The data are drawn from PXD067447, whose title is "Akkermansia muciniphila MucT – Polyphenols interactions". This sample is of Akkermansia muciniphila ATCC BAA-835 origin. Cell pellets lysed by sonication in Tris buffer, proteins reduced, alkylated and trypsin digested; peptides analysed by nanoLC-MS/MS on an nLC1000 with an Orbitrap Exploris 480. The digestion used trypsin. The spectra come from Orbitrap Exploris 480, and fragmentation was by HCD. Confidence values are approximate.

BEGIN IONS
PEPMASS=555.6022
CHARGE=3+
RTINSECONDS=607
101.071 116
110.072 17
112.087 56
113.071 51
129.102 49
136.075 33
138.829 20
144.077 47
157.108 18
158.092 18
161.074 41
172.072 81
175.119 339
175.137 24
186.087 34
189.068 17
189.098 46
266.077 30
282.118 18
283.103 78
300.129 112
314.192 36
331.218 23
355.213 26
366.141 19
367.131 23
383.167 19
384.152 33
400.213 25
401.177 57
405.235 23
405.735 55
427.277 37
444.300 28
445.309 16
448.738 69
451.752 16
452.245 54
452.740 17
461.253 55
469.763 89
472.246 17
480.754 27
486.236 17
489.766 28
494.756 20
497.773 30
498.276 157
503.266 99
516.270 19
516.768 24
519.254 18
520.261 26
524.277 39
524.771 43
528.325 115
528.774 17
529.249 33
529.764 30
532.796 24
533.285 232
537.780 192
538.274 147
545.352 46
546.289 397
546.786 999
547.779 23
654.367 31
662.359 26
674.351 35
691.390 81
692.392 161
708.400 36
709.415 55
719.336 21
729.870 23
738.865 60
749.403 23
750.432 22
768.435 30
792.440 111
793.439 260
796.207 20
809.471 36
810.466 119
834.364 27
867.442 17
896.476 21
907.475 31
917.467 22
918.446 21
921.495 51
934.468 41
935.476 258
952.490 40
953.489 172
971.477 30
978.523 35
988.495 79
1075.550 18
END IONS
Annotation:
ion	m/z
y1 +R	175.119
y4 +SQE	519.254
y6 +AE	719.336
y7 +D	834.364
y9 +LK	1075.550
y9++	538.274
y12++ +SGK	674.351
y13++ +E	738.865
b2 +GM	189.068
y1-H2O	157.108
y1-NH3	158.092
y9-NH3++	529.764
y13-H2O++	729.870
a2	161.074
imm(Q)	101.071
imm(R-NH3)	112.087
Peptide matches:
1. GMESGKLKDAESQER, highly likely, 90%
Monoisotopic mass: 1663.7835 Da; Mass error: +0.7 ppm; Share of listed intensity explained: 14%; Cleavages seen: 7 of 14; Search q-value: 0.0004; Protein match: Uncharacterized protein (Amuc_1985, B2UNT0); Residues: 531-545; Order not fixed by the main ion series: G1-M2, S4-K6, L7-K8, A10-E11, S12-E14